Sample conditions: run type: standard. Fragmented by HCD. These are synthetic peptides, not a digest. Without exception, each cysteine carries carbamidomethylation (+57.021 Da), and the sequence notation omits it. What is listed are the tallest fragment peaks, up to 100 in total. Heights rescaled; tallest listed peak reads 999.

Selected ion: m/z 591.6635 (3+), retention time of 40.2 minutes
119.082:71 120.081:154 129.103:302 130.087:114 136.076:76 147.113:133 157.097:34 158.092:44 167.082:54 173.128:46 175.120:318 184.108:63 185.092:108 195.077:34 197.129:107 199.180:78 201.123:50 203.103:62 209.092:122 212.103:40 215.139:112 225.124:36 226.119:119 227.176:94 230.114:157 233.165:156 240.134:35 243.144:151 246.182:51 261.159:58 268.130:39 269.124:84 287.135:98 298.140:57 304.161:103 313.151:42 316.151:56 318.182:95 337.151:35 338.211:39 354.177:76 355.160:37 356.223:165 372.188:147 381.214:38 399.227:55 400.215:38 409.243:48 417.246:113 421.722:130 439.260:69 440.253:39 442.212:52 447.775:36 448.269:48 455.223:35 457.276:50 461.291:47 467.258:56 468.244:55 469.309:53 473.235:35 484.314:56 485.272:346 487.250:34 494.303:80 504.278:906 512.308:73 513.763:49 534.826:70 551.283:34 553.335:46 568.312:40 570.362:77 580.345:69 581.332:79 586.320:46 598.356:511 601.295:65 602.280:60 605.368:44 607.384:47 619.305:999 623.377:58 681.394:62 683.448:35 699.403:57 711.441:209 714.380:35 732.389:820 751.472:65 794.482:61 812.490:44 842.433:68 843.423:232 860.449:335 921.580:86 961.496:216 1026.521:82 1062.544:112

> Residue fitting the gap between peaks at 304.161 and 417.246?
Here the gap is 113.085, a match for leucine or isoleucine (L/I) with its residue mass of 113.084.

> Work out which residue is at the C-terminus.
Arginine (R).

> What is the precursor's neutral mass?
Neutral mass: 1771.969 Da; formula: (m/z − 1.00728) × 3.

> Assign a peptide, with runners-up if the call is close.
1. NKEILLTTQLDSLER (near certain)

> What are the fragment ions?
* 158.092 = y1-17
* 173.128 = int. SL-28
* 175.120 = y1
* 185.092 = int. TT-18
* 197.129 = int. LT-18
* 199.180 = int. IL-28
* 201.123 = int. SL
* 203.103 = int. TT
* 212.103 = int. TQ-18
* 215.139 = int. LT
* 226.119 = b2-17
* 227.176 = int. IL
* 230.114 = int. TQ
* 243.144 = b2
* 287.135 = y2-17
* 298.140 = int. LDS-18
* 304.161 = y2
* 316.151 = int. LDS
* 354.177 = b3-18
* 355.160 = b3-17
* 356.223 = b6^2
* 372.188 = b3
* 417.246 = y3
* 421.722 = y7-18^2
* 448.269 = b8-18^2
* 457.276 = b8^2
* 467.258 = b4-18
* 468.244 = b4-17
* 484.314 = int. KEIL
* 485.272 = b4
* 487.250 = y4-17
* 504.278 = y4
* 570.362 = a5
* 580.345 = b5-18
* 581.332 = b5-17
* 598.356 = b5
* 601.295 = y5-18
* 602.280 = y5-17
* 619.305 = y5
* 683.448 = a6
* 711.441 = b6
* 714.380 = y6-18
* 732.389 = y6
* 794.482 = b7-18
* 812.490 = b7
* 842.433 = y7-18
* 843.423 = y7-17
* 860.449 = y7
* 961.496 = y8
* 1062.544 = y9

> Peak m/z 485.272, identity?
m/z 485.272 is assigned as b4, that is, the first 4 residues (NKEI), charge 1+.

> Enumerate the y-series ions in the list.
y1, y2, y3, y4, y5, y6, y7, y8 and y9.

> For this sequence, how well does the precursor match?
Using the theoretical m/z of 591.6633, one obtains an error of +0.4 ppm.

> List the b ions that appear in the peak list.
b2, b3, b4, b5, b6, b7 and b8.